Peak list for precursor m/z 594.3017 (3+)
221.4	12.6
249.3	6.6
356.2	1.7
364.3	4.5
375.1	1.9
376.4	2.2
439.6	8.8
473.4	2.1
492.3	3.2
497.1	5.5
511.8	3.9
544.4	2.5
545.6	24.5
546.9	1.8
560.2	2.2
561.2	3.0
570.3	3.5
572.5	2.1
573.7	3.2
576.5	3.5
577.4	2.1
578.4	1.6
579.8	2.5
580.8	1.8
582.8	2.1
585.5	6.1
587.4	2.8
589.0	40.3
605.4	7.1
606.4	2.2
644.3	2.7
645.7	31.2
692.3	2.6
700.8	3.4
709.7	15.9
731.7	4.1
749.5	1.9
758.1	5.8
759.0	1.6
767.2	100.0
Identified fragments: {"a_2": 221.4, "b_2": 249.3, "b_3": 364.3, "y_5^2": 439.6, "b_4": 492.3, "y_6^2": 497.1, "y_7^2": 545.6, "b_5-H2O": 587.4, "y_8^2": 589.0, "b_5": 605.4, "b_5+i": 606.4, "y_9^2": 645.7, "b_6": 692.3, "y_10^2": 709.7, "y_11^2": 767.2}
Possible identities:
  TFDQLSPDESK(tmt)ER (near certain)
Formula: C73[13C]4H122N19[15N]O28; Calculated mass: 1779.8842 Da; Precursor mass error: -0.5 ppm; Intensity explained: 79%; Bonds covered: 7 of 12; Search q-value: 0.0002; Observed mass: 1779.883 Da

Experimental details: Derived from Mus musculus. Experimental condition: strain: C2C12; material: myoblast cells; treatment: APEX-galectin-1 proximity labeling; extract: streptavidin enrichment of biotinylated proteins. Peptides were produced with trypsin as the protease. Acquired on Orbitrap Fusion with CID. Fragments were measured at unit resolution, so match them within 0.5 m/z.